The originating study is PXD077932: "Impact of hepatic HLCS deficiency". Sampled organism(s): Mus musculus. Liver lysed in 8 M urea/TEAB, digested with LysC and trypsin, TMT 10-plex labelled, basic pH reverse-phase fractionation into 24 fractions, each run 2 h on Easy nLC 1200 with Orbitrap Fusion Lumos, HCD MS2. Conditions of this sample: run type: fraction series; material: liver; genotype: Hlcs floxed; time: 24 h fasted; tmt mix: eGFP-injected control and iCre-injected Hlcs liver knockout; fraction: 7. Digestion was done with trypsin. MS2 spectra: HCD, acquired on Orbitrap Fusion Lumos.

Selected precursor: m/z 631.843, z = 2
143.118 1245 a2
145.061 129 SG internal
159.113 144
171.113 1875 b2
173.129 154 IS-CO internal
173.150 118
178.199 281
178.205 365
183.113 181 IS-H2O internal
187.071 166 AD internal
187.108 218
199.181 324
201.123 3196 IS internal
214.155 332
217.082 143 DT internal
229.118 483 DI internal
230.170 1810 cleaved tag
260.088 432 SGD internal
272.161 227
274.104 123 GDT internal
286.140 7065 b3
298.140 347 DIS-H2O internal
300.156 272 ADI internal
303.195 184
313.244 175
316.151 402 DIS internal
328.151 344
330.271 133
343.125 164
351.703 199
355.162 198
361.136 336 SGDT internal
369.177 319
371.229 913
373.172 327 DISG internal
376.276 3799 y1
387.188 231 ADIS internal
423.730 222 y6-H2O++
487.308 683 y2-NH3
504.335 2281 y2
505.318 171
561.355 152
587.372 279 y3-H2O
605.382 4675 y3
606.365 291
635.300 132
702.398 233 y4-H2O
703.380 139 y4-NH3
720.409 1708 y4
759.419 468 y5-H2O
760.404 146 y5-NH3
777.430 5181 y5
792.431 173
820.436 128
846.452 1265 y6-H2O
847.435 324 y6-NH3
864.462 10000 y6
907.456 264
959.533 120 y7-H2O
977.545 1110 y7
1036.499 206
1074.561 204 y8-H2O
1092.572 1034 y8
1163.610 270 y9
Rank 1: VADISGDTQK[TMT6plex] (high)
Modified residues: a TMT 6/10/11-plex tag on K10
Monoisotopic mass: 1261.6717 Da
Bond coverage: 9 of 9
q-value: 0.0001
Protein match: Staphylococcal nuclease domain-containing protein 1 (Snd1, Q78PY7)
Protein positions: 504-513
Neutral mass: 1261.671 Da